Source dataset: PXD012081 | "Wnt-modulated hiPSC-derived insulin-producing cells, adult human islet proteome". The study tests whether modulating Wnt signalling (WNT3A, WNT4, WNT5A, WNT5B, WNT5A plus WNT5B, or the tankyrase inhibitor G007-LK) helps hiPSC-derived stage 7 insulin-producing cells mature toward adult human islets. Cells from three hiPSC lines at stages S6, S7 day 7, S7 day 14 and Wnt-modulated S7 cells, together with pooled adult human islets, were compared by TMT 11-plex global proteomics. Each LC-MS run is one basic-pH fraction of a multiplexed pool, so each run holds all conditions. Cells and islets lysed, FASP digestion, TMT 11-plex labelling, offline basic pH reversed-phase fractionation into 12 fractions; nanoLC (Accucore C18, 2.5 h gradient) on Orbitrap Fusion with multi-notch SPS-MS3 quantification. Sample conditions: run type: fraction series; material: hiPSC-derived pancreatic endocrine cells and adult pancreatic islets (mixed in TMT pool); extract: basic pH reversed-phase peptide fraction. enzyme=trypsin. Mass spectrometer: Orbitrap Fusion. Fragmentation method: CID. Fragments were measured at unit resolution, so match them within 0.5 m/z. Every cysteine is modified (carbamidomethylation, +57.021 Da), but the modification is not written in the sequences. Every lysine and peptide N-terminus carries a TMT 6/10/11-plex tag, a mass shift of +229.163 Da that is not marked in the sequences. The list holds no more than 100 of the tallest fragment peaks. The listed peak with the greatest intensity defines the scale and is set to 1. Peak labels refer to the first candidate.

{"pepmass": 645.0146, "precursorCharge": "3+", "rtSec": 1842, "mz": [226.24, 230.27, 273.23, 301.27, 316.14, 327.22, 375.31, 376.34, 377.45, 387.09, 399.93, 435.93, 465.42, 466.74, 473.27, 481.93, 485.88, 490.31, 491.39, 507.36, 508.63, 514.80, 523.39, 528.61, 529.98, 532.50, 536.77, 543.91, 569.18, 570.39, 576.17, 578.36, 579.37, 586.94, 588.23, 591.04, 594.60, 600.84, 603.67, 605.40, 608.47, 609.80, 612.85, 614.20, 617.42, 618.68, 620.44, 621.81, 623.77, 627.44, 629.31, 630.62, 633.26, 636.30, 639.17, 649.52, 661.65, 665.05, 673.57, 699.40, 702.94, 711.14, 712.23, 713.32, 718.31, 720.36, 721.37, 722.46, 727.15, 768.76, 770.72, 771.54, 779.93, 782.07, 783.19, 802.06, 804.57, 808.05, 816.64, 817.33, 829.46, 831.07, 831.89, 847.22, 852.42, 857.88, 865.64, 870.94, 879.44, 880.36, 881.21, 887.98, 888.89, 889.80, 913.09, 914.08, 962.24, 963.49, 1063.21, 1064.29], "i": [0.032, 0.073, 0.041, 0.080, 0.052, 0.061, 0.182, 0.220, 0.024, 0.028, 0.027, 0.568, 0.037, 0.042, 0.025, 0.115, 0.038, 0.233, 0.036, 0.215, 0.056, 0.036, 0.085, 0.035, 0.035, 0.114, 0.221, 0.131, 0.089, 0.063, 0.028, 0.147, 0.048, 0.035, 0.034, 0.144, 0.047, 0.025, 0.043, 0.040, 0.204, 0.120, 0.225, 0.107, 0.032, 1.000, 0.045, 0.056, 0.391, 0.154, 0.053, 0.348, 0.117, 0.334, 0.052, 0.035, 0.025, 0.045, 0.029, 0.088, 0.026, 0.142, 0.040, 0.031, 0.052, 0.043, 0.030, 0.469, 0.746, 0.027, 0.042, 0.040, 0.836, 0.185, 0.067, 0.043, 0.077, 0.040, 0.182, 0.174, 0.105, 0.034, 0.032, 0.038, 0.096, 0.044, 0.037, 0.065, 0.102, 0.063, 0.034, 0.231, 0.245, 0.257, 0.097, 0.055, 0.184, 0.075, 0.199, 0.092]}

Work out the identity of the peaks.
y3 = 375.31; y4 = 490.31; y5 = 605.40; y6 = 718.31; y9 2+ = 532.50; y12 2+ = 817.33; b1 = 301.27; b4 2+ = 435.93; b6 2+ = 543.91; b7 2+ = 608.47; b9 2+ = 722.46; b10 2+ = 779.93; y9-H2O 2+ = 523.39; a1 = 273.23; b11 2+ or y7-H2O = 829.46; y4 isotope = 491.39

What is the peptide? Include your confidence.
1) APKDSEEIDDVTR	secure

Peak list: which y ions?
y3, y4, y5, y6, y9 and y12.

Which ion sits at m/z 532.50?
At m/z 532.50: y9 2+, corresponding to the last 9 residues (SEEIDDVTR), charge 2+.